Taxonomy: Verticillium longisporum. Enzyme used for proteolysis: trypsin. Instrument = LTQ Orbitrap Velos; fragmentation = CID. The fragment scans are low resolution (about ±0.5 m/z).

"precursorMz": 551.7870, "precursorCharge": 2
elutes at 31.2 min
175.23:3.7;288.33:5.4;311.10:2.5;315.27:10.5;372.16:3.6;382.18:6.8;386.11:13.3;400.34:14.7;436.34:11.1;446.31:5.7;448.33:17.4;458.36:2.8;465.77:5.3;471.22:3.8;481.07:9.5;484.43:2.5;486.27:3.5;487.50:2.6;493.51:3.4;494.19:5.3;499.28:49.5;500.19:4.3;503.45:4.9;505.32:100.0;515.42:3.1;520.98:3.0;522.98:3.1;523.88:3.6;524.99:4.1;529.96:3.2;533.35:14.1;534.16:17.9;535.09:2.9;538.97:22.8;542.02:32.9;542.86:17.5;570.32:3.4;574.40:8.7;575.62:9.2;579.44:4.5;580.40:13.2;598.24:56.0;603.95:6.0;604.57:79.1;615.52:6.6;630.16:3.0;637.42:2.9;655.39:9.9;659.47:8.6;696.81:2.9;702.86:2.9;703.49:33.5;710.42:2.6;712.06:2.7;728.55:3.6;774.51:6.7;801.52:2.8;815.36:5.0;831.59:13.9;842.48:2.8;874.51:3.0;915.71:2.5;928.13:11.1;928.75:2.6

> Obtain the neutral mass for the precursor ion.
1101.559 Da, obtained as 2 × (m/z − 1.00728).

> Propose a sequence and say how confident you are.
GDVGAVVGC(cam)IR, 0.99

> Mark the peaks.
175.23 (y1), 288.33 (y2), 448.33 (y3), 505.32 (y4), 604.57 (y5), 703.49 (y6), 774.51 (y7), 831.59 (y8), 400.34 (b5), 499.28 (b6), 598.24 (b7), 655.39 (b8), 815.36 (b9), 382.18 (b5-H2O), 580.40 (b7-H2O), 637.42 (b8-H2O), 500.19 (b6+i)